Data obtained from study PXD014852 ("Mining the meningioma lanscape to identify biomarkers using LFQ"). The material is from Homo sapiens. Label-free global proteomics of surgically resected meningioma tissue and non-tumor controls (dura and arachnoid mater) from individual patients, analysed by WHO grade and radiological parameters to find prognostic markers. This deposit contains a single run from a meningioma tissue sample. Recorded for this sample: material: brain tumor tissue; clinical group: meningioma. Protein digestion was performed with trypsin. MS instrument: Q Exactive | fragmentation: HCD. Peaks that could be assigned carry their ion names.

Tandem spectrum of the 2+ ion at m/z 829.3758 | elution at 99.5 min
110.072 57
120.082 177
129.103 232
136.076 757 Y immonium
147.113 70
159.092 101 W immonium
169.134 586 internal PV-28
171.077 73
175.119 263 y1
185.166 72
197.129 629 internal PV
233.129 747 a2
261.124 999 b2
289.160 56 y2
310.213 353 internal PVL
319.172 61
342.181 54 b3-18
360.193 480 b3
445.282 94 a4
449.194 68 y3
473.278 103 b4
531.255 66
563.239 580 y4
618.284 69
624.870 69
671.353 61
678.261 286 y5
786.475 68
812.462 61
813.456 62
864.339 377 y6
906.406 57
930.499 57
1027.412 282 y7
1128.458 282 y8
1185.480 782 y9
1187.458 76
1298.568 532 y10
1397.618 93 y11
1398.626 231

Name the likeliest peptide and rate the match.
YPVLGTYWDNC[Carbamidomethyl]NR (99%)

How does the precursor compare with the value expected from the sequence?
The deviation from the calculated m/z of 829.3750 is +0.9 ppm.

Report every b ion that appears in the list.
b2, b3 and b4.

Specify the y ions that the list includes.
y1, y2, y3, y4, y5, y6, y7, y8, y9, y10 and y11.